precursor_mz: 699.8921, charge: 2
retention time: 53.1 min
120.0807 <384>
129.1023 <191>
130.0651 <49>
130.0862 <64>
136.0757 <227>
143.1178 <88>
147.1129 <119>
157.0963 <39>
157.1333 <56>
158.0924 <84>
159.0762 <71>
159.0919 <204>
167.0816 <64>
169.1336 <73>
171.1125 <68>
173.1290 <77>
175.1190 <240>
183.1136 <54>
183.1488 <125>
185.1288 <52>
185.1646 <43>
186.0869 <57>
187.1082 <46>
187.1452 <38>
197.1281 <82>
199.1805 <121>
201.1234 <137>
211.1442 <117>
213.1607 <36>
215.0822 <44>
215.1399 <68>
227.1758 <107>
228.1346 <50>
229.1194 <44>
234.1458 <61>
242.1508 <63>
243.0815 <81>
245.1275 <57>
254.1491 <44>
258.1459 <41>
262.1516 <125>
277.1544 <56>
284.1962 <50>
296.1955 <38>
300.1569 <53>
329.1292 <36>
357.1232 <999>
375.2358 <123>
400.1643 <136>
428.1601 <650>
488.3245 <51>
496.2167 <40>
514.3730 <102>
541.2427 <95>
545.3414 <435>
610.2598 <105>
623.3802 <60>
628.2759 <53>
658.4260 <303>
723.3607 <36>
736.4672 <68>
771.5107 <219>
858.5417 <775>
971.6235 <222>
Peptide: [-17.0265]-QMNALSLLGLLSR (almost certain, 99%)
Modified residues: cyclisation to pyroglutamate on the N-terminus; Molecular formula: C61H107N17O18S; Error: -0.3 ppm
Marked peaks: 143.1178 [int. LG-28]; 157.1333 [int. AL-28]; 158.0924 [y1-17]; 171.1125 [int. LG]; 173.1290 [int. LS-28]; 175.1190 [y1]; 183.1136 [int. LS-18]; 185.1288 [int. AL]; 186.0869 [int. NA]; 199.1805 [int. LL-28]; 201.1234 [int. LS]; 215.0822 [a2]; 227.1758 [int. LL]; 243.0815 [b2]; 245.1275 [y2-17]; 262.1516 [y2]; 284.1962 [int. LLG]; 329.1292 [a3]; 357.1232 [b3]; 375.2358 [y3]; 400.1643 [a4]; 428.1601 [b4]; 488.3245 [y4]; 541.2427 [b5]; 545.3414 [y5]; 628.2759 [b6]; 658.4260 [y6]; 771.5107 [y7]; 858.5417 [y8]; 971.6235 [y9]

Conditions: enzyme=trypsin. The peptide ions were fragmented by HCD; the mass spectrometer was Q Exactive HF.